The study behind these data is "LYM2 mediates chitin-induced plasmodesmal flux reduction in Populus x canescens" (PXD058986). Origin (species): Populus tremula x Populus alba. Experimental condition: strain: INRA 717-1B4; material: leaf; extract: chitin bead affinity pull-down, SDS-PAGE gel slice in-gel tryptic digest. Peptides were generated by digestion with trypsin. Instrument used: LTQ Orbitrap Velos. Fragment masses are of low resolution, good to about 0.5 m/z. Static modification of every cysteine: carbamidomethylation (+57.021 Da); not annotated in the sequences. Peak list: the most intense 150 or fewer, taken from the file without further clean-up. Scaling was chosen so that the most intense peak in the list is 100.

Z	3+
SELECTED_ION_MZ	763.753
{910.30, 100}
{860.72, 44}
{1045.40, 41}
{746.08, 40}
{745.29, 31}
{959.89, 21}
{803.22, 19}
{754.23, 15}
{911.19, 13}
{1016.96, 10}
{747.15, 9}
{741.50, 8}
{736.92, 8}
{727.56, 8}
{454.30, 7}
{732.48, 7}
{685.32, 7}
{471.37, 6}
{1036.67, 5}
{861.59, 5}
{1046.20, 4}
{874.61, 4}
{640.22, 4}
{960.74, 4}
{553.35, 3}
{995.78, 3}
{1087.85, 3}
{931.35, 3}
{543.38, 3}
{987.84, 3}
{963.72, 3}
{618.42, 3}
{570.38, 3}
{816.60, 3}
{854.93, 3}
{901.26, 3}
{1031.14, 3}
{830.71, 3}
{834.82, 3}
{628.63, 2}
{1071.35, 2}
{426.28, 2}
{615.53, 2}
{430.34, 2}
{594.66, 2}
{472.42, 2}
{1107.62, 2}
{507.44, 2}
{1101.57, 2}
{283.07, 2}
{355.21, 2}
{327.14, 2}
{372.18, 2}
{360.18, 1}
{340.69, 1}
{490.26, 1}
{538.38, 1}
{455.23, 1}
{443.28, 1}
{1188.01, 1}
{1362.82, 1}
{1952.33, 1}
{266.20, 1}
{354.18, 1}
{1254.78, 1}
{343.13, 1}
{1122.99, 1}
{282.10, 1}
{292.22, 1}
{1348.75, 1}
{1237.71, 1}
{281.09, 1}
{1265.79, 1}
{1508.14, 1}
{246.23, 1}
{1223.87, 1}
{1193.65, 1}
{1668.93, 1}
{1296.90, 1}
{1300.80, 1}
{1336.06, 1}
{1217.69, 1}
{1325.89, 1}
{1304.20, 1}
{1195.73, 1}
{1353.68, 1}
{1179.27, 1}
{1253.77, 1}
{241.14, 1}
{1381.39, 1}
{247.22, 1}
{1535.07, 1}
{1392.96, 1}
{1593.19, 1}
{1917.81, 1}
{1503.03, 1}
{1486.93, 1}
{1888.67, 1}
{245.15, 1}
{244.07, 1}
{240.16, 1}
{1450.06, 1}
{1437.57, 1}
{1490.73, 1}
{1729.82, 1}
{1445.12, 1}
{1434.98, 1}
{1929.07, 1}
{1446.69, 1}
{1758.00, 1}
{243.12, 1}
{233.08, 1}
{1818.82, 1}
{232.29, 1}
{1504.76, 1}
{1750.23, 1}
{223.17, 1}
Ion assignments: 803.22 = y15++; 860.72 = y16++; 910.30 = y17++; 959.89 = y18++; 640.22 = y18+++; 1016.96 = y19++; 1045.40 = y20++; 471.37 = b5; 570.38 = b6; 685.32 = b7; 901.26 = y17-H2O++; 754.23 = b15++ or y14++; 472.42 = b5 isotope
Potential peptides:
1. SLGNVVDPLEVINGVSLEGLHK - high
PTMs: none
Share of listed intensity explained: 52%
Bond coverage: 6 of 21
Neutral mass: 2288.237 Da